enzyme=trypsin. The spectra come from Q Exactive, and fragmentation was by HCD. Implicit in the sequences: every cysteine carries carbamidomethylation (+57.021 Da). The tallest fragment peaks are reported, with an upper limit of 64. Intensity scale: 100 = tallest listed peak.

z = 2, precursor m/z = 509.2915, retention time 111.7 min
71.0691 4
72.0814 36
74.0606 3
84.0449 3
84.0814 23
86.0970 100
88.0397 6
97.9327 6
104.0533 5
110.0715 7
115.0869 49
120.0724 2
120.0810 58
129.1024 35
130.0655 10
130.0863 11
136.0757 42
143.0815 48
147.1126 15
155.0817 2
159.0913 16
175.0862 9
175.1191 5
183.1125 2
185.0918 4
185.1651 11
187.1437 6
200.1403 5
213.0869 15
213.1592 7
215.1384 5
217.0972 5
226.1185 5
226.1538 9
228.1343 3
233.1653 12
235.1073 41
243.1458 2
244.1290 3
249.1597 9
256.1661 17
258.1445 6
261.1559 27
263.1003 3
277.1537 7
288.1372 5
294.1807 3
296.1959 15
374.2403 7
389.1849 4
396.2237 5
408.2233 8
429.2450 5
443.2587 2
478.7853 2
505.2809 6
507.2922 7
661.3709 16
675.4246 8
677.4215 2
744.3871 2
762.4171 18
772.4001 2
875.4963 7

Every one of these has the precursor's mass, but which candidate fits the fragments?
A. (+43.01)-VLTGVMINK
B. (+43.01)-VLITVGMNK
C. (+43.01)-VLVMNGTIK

A
Tally of matched b and y ions: 9 for A, 6 for B and 5 for C.

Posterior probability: 0.90
Fragment annotation: imm(V) at 72.0814, imm(T) at 74.0606, imm(K-NH3) at 84.0814, imm(L/I) at 86.0970, imm(M) at 104.0533, a1 at 115.0869, y1-H2O at 129.1024, y1-NH3 at 130.0863, b1 at 143.0815, y1 at 147.1126, internal LT-CO at 187.1437, internal IN-CO at 200.1403, internal LT at 215.1384, internal IN at 228.1343, y2-H2O at 243.1458, y2-NH3 at 244.1290, b2 at 256.1661, internal TGV at 258.1445, y2 at 261.1559, internal GVM at 288.1372, y3 at 374.2403, internal TGVM at 389.1849, b4-H2O at 396.2237, y8-H2O++ at 429.2450, y4 at 505.2809, y6 at 661.3709, y7 at 762.4171, y8 at 875.4963